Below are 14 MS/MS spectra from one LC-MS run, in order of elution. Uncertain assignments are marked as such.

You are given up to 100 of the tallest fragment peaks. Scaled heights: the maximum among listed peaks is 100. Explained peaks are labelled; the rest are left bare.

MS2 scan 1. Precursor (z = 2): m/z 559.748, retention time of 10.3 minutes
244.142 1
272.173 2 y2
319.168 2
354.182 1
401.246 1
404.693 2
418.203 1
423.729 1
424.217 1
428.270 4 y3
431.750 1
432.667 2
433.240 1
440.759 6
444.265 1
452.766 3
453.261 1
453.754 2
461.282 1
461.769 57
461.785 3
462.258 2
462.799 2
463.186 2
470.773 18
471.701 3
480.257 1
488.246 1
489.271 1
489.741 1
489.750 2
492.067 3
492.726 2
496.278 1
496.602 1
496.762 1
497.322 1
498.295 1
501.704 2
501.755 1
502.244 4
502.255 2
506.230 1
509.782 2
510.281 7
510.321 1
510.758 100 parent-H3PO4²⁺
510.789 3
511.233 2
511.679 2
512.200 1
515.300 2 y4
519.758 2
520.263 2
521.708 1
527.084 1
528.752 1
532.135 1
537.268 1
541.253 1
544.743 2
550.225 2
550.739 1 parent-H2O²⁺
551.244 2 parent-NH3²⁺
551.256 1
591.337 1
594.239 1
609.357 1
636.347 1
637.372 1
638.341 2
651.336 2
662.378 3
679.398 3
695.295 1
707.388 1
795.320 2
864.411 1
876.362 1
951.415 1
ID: S(ph)RS(ph)ISRPR
Match confidence: 0.45
Other contenders: S(ph)RSIS(ph)RPR (prob. 0.25); SRS(ph)IS(ph)RPR (prob. 0.10)

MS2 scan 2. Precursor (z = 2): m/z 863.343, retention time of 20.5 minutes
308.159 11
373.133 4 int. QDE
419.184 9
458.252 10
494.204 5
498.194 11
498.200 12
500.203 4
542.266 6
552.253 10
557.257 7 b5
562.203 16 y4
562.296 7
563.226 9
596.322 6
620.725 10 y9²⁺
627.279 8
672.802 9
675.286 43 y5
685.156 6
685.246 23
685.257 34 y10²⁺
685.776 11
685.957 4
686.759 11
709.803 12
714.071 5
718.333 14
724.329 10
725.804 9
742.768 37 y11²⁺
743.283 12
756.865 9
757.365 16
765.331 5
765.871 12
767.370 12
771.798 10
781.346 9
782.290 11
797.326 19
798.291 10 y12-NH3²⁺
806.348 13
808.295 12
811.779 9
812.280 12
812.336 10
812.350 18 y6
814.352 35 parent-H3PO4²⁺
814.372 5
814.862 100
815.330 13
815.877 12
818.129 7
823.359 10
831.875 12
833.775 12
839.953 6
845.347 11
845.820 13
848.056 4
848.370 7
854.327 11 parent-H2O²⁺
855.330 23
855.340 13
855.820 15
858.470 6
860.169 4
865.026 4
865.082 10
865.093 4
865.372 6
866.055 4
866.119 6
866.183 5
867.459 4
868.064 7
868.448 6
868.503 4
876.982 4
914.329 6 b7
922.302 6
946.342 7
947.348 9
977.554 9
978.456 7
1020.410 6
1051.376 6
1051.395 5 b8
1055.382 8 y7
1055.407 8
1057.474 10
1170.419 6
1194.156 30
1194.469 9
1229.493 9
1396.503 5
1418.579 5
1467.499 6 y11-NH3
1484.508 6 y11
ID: LQDEANY(ph)HLY(ph)GSR
Match confidence: 0.98

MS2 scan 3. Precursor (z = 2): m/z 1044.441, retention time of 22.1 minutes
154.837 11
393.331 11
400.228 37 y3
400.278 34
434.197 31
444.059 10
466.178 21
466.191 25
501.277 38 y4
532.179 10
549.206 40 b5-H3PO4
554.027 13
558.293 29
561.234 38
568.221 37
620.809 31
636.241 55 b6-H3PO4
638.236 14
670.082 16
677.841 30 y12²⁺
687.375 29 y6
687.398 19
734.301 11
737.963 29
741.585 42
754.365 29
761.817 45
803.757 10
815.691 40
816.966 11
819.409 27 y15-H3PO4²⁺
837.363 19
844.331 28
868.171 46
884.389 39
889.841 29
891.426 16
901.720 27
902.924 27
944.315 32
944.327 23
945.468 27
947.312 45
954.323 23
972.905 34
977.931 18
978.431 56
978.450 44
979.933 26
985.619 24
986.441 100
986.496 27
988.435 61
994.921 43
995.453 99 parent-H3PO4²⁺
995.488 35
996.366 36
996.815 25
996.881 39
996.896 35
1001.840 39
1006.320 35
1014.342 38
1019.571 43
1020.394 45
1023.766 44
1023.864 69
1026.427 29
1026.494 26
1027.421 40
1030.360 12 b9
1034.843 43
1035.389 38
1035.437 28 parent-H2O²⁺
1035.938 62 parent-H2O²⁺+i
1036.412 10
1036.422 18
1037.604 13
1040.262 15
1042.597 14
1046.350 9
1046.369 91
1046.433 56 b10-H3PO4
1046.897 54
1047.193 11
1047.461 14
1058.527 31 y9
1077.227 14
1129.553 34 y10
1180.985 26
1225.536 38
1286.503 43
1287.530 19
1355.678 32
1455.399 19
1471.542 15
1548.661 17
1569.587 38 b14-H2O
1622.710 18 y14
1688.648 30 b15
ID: QGS(ph)IT(ph)SPQANEQSVTPQR
Match confidence: 0.50
Other contenders: QGS(ph)ITS(ph)PQANEQSVTPQR (prob. 0.45)

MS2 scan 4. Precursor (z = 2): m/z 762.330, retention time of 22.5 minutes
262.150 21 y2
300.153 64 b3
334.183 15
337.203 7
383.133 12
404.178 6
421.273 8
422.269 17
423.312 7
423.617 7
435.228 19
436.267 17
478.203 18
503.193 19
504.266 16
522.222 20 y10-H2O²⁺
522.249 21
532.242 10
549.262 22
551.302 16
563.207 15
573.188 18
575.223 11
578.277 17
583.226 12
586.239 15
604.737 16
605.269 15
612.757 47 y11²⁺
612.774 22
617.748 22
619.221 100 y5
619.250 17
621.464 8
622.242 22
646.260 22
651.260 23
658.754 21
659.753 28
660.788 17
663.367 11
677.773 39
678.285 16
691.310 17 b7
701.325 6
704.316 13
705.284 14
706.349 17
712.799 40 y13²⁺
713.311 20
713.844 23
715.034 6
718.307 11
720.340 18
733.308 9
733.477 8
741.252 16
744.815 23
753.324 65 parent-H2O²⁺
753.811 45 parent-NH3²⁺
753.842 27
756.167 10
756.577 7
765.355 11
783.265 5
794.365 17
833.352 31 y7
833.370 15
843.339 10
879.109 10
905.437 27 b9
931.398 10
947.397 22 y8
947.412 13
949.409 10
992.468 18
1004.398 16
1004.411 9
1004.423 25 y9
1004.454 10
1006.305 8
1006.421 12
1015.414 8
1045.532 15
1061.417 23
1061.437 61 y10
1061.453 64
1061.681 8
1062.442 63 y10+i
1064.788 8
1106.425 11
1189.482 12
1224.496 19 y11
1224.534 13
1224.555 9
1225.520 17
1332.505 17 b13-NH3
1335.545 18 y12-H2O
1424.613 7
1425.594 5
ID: VAEYGGNTLGY(ph)GSR
Match confidence: 0.99

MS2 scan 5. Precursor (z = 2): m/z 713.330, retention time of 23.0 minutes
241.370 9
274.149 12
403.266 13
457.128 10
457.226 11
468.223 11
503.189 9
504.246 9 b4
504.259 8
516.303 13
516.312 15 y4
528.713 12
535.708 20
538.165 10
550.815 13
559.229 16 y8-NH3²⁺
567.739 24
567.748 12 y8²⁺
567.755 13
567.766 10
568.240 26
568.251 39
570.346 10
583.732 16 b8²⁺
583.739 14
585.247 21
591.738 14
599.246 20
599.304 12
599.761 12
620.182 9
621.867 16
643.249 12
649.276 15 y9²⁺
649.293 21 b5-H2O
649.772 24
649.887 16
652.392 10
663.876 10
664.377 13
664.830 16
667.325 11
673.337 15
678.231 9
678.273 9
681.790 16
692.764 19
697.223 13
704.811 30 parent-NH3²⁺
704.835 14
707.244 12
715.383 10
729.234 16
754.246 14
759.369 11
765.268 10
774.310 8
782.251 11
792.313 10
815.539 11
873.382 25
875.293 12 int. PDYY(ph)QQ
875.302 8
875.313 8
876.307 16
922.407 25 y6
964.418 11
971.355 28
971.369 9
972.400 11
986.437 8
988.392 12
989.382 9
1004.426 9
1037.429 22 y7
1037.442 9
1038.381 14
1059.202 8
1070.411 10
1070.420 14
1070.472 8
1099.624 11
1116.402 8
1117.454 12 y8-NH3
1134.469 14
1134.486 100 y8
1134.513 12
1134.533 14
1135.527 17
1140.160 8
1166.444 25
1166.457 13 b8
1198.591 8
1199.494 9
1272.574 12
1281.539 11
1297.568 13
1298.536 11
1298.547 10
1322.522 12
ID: KYPDYY(ph)QQIK
Match confidence: 0.55
Other contenders: KYPDY(ph)YQQIK (prob. 0.45)

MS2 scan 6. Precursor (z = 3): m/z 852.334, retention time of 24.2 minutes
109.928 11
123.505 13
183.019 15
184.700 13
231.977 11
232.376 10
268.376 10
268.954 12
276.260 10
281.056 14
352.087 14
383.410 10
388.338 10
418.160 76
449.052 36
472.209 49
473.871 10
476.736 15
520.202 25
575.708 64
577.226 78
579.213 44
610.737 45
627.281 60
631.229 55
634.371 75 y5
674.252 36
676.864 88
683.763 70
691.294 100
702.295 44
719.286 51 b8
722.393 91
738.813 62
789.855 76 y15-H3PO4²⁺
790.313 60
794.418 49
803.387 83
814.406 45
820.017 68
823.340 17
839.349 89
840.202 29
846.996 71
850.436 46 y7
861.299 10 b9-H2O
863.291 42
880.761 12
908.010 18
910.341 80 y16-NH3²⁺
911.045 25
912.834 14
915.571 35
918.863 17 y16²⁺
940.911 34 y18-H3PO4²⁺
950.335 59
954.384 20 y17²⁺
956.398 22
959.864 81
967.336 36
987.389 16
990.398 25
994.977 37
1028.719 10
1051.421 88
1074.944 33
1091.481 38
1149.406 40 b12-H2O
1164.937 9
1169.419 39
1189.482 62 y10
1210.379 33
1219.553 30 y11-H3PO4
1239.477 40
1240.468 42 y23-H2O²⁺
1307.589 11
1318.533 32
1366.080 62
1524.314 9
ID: GGSC(cam)SQAAC(cam)SNSAQGS(ph)DESLITC(cam)K
Match confidence: 0.65
Other contenders: GGSC(cam)SQAAC(cam)SNSAQGSDES(ph)LITC(cam)K (prob. 0.15); GGSC(cam)SQAAC(cam)SNSAQGSDESLIT(ph)C(cam)K (prob. 0.10)

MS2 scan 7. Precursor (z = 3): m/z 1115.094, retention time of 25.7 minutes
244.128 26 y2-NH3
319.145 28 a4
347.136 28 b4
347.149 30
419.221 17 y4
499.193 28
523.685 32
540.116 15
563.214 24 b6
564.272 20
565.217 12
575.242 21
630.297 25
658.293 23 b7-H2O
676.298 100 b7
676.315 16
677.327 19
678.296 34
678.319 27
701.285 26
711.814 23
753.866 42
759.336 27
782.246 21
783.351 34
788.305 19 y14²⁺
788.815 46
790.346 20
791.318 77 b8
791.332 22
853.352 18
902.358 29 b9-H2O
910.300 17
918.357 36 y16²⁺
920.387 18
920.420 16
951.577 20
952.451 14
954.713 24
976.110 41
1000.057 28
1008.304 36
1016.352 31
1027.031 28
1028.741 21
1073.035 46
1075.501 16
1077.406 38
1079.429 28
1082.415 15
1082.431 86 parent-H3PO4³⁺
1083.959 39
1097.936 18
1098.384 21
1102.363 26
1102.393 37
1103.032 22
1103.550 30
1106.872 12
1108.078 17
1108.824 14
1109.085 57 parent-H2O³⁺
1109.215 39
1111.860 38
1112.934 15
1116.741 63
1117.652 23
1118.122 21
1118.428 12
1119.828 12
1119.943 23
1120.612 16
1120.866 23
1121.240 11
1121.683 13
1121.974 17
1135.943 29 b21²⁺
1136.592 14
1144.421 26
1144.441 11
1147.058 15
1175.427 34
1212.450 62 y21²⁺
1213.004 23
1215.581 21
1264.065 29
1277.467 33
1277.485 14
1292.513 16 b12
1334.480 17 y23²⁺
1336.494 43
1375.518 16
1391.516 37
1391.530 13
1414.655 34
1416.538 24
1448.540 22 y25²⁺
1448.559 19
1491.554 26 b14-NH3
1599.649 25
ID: GGTMTDLDEQEDESMETTGKDEDENS(ph)TGNK
Match confidence: 0.65
Other contenders: GGTMTDLDEQEDESMET(ph)TGKDEDENSTGNK (prob. 0.10); GGTMTDLDEQEDESMETTGKDEDENST(ph)GNK (prob. 0.10); GGTMTDLDEQEDESMETT(ph)GKDEDENSTGNK (prob. 0.05)

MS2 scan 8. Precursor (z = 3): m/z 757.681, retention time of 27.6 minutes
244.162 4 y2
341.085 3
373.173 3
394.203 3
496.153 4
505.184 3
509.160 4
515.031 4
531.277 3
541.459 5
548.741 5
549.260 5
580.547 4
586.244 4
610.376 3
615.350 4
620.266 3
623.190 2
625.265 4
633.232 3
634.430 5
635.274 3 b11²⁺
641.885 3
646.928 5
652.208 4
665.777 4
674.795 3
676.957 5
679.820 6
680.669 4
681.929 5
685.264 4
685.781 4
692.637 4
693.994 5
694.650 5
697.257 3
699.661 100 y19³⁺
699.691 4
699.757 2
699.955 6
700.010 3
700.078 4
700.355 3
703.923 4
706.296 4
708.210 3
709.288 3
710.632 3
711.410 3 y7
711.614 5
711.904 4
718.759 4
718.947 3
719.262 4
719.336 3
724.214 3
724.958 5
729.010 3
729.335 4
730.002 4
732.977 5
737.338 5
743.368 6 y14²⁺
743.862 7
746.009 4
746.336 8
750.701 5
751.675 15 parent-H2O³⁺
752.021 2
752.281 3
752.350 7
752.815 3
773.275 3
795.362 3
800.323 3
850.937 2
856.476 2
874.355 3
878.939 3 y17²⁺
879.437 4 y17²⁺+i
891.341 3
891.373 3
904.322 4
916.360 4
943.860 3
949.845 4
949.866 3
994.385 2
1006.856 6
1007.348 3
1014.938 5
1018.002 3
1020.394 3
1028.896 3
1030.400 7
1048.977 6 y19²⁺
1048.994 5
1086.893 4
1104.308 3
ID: SSPY(ph)GTLKPEEM(ox)SGPGLAEPK
Match confidence: 0.85

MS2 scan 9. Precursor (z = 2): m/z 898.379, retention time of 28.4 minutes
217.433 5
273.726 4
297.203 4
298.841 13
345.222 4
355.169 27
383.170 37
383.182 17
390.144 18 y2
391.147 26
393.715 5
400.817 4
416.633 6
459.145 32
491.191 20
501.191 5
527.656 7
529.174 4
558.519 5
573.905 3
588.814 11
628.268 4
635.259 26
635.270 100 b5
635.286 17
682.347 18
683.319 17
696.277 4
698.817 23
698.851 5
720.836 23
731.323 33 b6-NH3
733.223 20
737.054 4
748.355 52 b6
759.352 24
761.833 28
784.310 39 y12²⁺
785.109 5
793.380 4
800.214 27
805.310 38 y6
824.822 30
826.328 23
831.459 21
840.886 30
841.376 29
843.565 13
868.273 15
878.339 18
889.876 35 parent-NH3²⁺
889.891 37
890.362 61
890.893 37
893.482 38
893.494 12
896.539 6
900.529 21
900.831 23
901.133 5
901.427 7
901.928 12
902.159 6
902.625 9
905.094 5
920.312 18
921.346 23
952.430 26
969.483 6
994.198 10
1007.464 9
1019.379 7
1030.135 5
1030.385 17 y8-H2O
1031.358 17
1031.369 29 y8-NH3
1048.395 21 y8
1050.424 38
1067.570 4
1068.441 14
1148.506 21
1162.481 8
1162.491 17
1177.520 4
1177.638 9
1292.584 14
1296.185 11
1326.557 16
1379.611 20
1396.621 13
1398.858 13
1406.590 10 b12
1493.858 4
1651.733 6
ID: DIENYIQDGKDDY(ph)K
Match confidence: 0.90

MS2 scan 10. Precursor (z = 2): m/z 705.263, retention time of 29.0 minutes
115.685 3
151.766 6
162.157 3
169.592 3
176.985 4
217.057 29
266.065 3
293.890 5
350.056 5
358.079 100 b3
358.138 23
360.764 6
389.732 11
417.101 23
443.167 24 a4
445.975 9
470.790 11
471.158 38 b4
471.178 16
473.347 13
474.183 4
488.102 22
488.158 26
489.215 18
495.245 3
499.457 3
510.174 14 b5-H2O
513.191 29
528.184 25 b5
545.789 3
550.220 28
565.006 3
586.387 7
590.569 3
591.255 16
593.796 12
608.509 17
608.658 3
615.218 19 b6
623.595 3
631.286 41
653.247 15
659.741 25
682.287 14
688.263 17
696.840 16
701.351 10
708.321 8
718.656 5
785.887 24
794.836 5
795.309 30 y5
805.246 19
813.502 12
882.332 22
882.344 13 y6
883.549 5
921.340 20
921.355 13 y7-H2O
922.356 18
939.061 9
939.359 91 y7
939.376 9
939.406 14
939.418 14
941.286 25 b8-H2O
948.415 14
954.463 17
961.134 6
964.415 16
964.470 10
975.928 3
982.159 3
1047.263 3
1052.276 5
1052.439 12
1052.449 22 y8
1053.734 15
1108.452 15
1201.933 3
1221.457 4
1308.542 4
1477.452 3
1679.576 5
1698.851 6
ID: GGY(ph)IGSTY(ph)FER
Match confidence: 0.90

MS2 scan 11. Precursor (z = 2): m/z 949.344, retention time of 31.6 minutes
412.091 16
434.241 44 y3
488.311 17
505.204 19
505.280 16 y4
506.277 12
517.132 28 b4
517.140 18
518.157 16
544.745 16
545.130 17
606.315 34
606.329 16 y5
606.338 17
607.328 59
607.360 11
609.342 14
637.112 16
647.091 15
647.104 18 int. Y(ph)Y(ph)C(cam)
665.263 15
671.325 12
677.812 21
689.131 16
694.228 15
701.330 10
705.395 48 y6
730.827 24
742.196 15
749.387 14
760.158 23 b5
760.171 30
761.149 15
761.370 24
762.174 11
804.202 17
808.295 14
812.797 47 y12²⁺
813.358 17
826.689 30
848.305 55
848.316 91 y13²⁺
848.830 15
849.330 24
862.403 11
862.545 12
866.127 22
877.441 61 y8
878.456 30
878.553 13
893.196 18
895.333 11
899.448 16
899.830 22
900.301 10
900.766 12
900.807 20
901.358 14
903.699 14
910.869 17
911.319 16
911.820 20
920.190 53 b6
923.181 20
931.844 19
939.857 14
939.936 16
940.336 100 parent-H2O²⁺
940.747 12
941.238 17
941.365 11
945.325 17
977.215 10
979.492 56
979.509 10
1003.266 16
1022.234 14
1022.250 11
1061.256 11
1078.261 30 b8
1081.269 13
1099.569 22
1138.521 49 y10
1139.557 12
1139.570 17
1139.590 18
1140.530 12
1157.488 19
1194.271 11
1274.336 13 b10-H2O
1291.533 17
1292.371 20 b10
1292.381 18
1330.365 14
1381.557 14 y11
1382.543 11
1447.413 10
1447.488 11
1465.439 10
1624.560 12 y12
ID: SDAY(ph)Y(ph)C(cam)TGDVTAWTK
Match confidence: 0.99

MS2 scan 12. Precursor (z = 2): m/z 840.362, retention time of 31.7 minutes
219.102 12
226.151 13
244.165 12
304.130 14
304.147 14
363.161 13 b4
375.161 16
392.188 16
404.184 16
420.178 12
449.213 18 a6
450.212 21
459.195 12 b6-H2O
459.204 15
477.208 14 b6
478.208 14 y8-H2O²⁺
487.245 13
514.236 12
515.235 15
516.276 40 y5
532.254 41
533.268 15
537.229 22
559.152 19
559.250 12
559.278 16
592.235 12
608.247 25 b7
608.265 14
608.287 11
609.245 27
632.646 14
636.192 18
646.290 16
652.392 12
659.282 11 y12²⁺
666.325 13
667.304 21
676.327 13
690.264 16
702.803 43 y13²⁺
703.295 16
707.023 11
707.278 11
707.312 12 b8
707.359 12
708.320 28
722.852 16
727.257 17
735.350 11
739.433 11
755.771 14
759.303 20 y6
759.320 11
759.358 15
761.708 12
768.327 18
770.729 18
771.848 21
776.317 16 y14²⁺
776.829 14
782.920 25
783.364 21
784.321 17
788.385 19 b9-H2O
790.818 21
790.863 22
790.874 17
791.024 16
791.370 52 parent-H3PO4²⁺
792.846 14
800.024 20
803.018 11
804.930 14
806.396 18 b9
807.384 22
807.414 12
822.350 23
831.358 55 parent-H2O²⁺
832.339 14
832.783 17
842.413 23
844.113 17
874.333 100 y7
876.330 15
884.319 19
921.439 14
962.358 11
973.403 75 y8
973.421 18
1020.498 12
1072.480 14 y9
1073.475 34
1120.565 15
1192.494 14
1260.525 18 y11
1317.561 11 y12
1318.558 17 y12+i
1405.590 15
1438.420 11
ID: AGFSGGMVVDY(ph)PNSAK
Match confidence: 0.99

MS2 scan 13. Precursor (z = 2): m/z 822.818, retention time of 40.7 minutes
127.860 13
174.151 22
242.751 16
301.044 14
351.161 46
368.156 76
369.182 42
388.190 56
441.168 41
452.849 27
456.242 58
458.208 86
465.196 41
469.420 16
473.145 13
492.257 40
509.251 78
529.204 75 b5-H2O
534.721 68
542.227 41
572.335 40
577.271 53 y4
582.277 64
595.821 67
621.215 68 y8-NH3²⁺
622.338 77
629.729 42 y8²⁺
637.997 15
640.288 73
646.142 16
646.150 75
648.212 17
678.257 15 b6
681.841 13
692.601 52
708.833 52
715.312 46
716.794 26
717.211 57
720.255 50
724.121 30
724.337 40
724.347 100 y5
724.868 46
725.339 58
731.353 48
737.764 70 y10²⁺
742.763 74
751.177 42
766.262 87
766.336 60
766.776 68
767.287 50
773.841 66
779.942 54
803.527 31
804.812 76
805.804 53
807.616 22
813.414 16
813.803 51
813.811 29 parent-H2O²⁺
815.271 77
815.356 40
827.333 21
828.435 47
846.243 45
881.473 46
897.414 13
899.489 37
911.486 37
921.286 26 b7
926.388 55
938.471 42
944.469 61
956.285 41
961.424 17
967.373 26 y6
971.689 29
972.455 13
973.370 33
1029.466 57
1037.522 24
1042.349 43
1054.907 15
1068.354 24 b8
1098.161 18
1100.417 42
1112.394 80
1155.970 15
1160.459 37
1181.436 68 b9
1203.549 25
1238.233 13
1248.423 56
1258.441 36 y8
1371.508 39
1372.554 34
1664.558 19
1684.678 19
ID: LGSEC(cam)MY(ph)FLEC(cam)R
Match confidence: 0.99

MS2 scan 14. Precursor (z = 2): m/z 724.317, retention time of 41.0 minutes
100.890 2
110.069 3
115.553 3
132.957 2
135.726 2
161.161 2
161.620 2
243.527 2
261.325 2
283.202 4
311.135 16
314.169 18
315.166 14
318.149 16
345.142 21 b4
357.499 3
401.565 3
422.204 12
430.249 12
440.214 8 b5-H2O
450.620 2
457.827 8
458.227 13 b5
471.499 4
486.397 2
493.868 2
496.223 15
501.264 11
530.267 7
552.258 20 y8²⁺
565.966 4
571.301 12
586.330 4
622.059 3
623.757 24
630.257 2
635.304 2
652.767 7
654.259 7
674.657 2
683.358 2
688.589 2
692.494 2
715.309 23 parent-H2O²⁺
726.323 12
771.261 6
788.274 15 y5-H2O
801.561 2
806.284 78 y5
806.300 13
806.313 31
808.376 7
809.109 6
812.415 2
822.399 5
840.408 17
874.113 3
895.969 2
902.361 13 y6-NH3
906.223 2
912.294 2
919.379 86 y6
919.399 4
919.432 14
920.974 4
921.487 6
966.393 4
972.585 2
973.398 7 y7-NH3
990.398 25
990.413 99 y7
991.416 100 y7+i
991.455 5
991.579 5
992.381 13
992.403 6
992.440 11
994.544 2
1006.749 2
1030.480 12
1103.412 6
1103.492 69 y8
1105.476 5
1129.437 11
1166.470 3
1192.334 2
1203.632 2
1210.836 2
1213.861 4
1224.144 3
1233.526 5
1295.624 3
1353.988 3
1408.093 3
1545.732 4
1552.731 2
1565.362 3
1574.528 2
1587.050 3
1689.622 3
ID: SGAELALDY(ph)LC(cam)R
Match confidence: 0.90

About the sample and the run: The sample material stems from Homo sapiens. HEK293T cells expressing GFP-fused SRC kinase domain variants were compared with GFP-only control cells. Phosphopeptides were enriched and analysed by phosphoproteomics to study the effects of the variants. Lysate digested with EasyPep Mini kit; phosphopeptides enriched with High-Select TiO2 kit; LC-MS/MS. The sample was digested using trypsin.